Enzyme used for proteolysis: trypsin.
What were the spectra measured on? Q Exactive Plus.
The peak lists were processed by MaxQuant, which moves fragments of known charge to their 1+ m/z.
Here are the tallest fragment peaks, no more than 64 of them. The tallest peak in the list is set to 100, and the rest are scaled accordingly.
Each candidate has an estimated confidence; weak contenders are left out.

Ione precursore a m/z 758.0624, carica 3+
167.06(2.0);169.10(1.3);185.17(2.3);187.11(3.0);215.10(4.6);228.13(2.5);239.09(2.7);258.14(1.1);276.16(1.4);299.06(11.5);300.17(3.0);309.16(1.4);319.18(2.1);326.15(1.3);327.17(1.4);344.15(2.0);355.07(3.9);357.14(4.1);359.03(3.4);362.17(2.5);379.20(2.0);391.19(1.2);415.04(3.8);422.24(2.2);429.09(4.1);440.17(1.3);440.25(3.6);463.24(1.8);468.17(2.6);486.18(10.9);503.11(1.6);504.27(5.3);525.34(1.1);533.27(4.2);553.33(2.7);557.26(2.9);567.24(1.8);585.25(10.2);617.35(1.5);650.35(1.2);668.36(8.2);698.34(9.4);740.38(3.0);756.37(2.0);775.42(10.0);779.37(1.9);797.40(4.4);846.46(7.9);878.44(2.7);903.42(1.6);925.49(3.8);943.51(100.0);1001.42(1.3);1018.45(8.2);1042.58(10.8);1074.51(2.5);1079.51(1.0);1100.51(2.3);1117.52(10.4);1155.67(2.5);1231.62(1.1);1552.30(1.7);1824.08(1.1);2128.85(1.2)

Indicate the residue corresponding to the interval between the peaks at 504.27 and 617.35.
The spacing of 113.08 matches leucine or isoleucine (L/I), whose residue mass is 113.08.

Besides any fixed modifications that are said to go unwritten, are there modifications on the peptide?
Reportable modification: yes; carbamylation on K4.

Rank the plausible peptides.
DVFK(+43.01)PGSDEVIVPAGTLIDEK
Probability correct: 0.90
Alternatives: none found

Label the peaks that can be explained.
943.51 -> y9 | 486.18 -> int(PGSDE) | 1042.58 -> y10 | 1117.52 -> b10 | 585.25 -> int(PGSDEV) | 775.42 -> y7 | 1018.45 -> b9 | 846.46 -> y8 | 504.27 -> y4 | 215.10 -> b2 | 533.27 -> b4 | 357.14 -> int(PGSD) | 925.49 -> y9-H2O | 440.25 -> int(PAGTL) | 187.11 -> a2 | 300.17 -> y5-H2O(2+) | 740.38 -> b14-H2O(2+) | 553.33 -> int(PAGTLI) | 362.17 -> b3 | 1155.67 -> y11 | 319.18 -> int(FK(+43.01)) | 756.37 -> b7-H2O | 617.35 -> y5 | 327.17 -> int(PAGT) | 276.16 -> y2 | 169.10 -> int(PA) | 1001.42 -> b9-NH3 | 391.19 -> y3 | 258.14 -> y2-H2O

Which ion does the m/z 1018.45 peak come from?
The ion b9 gives the peak at m/z 1018.45; it corresponds to the first 9 residues (DVFKPGSDE), charge 1+.

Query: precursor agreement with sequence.
The calculated m/z comes out at 758.0618, for an error of +0.8 ppm.